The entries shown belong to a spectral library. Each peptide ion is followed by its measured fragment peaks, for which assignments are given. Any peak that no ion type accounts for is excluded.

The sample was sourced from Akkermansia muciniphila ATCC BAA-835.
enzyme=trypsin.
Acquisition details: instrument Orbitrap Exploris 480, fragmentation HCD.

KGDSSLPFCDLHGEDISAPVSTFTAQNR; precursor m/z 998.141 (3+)
110.071 = 196 = imm. H
175.118 = 61 = y1+
301.150 = 78 = b3+
560.790 = 137 = y10++
570.288 = 95 = b6-H2O+
588.299 = 311 = b6+
650.803 = 153 = b12++
679.315 = 73 = b13++
713.305 = 47 = int PFCDLH
736.374 = 95 = y6+
743.834 = 144 = b14++
792.340 = 44 = b15-H2O++
801.349 = 593 = b15++
837.422 = 82 = y7+
857.892 = 226 = b16++
892.403 = 206 = b17-H2O++
901.406 = 171 = b17++
915.440 = 117 = y17++
924.453 = 261 = y8+
927.923 = 265 = b18-H2O++
936.926 = 264 = b18++
1023.523 = 73 = y9+
1050.456 = 171 = b10+
1120.574 = 1000 = y10+
1163.544 = 166 = b11+
1191.613 = 197 = y11+
1203.065 = 288 = y22++
1259.613 = 45 = y23++
1278.644 = 360 = y12+
1391.725 = 109 = y13+
1432.671 = 55 = y27++
1506.752 = 58 = y14+
1692.824 = 78 = y16+
Chance of being right: 99%

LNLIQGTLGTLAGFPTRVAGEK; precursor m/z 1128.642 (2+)
129.102 = 83 = y1-H2O+
228.134 = 611 = b2+
299.170 = 74 = int IQG
333.177 = 106 = y3+
341.218 = 1000 = b3+
404.215 = 80 = y4+
426.306 = 109 = a4+
454.302 = 203 = b4+
469.279 = 97 = int NLIQ
582.359 = 98 = b5+
722.423 = 94 = b7-H2O+
723.415 = 77 = b7-NH3+
740.433 = 97 = b7+
835.512 = 86 = b8-H2O+
857.483 = 496 = y8+
893.485 = 142 = y18-NH3++
901.997 = 140 = y18++
902.491 = 207 = y18++ iso1
958.533 = 158 = y19++
1004.536 = 111 = y9+
1015.073 = 116 = y20++
1015.573 = 160 = y20++ iso1
1061.574 = 369 = y10+
1119.628 = 188 = parent-H2O++
1120.129 = 414 = parent-NH3++
1132.608 = 327 = y11+
1245.692 = 175 = y12+
1346.752 = 129 = y13+
1403.765 = 516 = y14+
1516.848 = 175 = y15+
1599.890 = 155 = y16-H2O+
1617.913 = 82 = y16+
1674.925 = 299 = y17+
1802.985 = 192 = y18+
Chance of being right: 99%

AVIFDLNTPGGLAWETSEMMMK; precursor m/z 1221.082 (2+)
120.080 = 66 = imm. F
129.102 = 132 = y1-H2O+
143.118 = 96 = a2+
147.113 = 59 = y1+
171.113 = 216 = b2+
216.097 = 78 = int NT
263.104 = 55 = int FD
278.154 = 80 = y2+
284.197 = 366 = b3+
329.182 = 53 = int LNT
376.187 = 411 = int IFD
409.192 = 107 = y3+
431.270 = 57 = b4+
490.226 = 66 = int FDLN
528.282 = 82 = b5-H2O+
540.232 = 107 = y4+
546.292 = 405 = b5+
631.380 = 70 = a6+
659.377 = 175 = b6+
669.283 = 52 = y5+
756.297 = 119 = y6+
773.424 = 57 = b7+
784.352 = 111 = y14++
856.459 = 82 = b8-H2O+
857.341 = 211 = y7+
874.471 = 225 = b8+
986.398 = 183 = y8+
1172.472 = 210 = y9+
1243.510 = 217 = y10+
1356.581 = 53 = y11+
1413.626 = 69 = y12+
1470.651 = 117 = y13+
1567.697 = 1000 = y14+
1668.754 = 139 = y15+
1765.760 = 57 = y16-NH3+
1782.809 = 100 = y16+
Chance of being right: 99%

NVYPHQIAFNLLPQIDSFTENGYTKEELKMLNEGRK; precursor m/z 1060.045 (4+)
120.081 = 66 = imm. F
129.102 = 71 = y1-H2O+
136.076 = 81 = imm. Y
186.124 = 123 = a2+
214.119 = 105 = b2+
226.119 = 220 = int PQ
339.203 = 73 = int LPQ
360.237 = 42 = y3+
377.180 = 55 = b3+
454.230 = 88 = int PQID
592.796 = 344 = b10++
603.319 = 41 = y5+
649.338 = 253 = b11++
716.404 = 45 = y6+
739.354 = 42 = b6+
847.445 = 66 = y7+
852.441 = 70 = b7+
923.476 = 111 = b8+
943.138 = 502 = y24+++
955.489 = 43 = y16++
1070.541 = 204 = b9+
1144.071 = 62 = y19++
1184.587 = 224 = b10+
1187.590 = 192 = y20++
1245.108 = 267 = y21++
1297.673 = 196 = b11+
1301.651 = 231 = y22++
1405.205 = 53 = y24-H2O++
1405.699 = 140 = y24-NH3++
1410.755 = 299 = b12+
1414.208 = 1000 = y24++
Chance of being right: 99%